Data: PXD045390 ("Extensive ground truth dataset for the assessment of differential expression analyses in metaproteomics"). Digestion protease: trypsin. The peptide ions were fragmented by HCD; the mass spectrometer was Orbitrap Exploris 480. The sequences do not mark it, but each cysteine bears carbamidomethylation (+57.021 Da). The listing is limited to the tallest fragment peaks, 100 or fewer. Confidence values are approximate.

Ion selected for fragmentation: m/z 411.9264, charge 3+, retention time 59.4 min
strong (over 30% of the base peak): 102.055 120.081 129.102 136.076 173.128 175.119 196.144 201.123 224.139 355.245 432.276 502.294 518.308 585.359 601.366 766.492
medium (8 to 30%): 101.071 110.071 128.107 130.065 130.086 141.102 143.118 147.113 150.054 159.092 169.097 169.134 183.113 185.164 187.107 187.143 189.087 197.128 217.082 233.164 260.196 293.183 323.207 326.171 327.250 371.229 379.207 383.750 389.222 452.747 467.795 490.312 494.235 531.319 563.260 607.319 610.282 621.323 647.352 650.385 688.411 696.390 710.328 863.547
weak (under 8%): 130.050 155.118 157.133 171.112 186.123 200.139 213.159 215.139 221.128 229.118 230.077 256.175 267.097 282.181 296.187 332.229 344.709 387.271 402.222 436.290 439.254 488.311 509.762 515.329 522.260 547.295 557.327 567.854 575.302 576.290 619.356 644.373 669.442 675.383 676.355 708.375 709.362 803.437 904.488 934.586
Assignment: VTVAPPGVKPLR
Chance of being right: 0.99
PTMs: none; Chemical formula: C57H100N16O14; Calculated monoisotopic mass: 1232.7605 Da; Error: -2.5 ppm; Intensity explained: 23%; Cleavages seen: 7 of 11; Order not fixed by the main ion series: G7-L11
Annotated peaks:
a2 173.128
y1 175.119
b2-H2O 183.113
b2 201.123
b3-H2O 282.181
b4 371.229
y7 2+ 383.750
y8 2+ 432.276
y9 2+ 467.795
y11 2+ 567.854
y6 669.442
y7 766.492
y8 863.547
y9 934.586
Likely also present: NDVTDWGLGKK/3 at m/z 411.55, with y1 147.113, b2 230.077, y3 332.229, y6 688.411, y7 803.437, y8 904.488